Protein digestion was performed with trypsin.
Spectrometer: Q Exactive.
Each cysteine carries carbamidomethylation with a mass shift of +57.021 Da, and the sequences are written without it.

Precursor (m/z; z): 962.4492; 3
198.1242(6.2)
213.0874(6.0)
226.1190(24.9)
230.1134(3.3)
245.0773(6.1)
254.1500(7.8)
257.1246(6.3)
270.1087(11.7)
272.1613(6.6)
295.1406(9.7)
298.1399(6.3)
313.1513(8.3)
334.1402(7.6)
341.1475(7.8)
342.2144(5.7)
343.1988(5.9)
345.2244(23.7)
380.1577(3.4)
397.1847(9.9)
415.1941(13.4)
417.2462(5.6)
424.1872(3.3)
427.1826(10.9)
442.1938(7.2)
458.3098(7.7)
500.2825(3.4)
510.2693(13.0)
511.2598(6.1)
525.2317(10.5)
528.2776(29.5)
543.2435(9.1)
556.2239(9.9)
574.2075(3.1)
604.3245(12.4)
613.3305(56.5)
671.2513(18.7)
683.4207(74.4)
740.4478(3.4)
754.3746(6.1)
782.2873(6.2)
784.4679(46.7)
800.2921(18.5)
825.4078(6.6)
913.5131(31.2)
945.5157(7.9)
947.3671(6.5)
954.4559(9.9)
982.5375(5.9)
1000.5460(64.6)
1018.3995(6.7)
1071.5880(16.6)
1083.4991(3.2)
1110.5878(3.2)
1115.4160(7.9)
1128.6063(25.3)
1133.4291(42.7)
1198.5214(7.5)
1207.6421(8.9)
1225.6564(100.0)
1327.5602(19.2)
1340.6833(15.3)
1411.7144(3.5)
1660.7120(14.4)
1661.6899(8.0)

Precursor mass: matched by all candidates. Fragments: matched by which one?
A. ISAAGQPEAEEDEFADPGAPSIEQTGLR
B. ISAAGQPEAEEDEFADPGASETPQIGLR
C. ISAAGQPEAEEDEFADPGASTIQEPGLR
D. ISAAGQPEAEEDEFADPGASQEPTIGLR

B - ISAAGQPEAEEDEFADPGASETPQIGLR. Totals of matched b and y ions: 18 for A, 23 for B, 19 for C and 20 for D.

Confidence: secure
Assignments:
345.22: y3
458.31: y4
683.42: y6
342.21: y6^2
784.47: y7
913.51: y8
1000.55: y9
1071.59: y10
1128.61: y11
1225.66: y12
613.33: y12^2
1340.68: y13
1411.71: y14
272.16: b3
343.20: b4
528.28: b6
754.37: b8
825.41: b9
954.46: b10
1083.50: b11
1198.52: b12
1327.56: b13
1660.71: b16
982.54: y9-18
1110.59: y11-18
1207.64: y12-18
604.32: y12-18^2
254.15: b3-18
510.27: b6-18
500.28: a6
198.12: int(QP-28)
213.09: int(DP)
226.12: int(QP)
230.11: int(SAA)
245.08: int(ED)
257.12: int(AGQ)
270.11: int(DPG)
298.14: int(PEA)
313.15: int(PGAS)
334.14: int(FAD)
341.15: int(ADPG)
427.18: int(PEAE)
442.19: int(PGASE)
543.24: int(PGASET)
556.22: int(PEAEE)
671.25: int(PEAEED)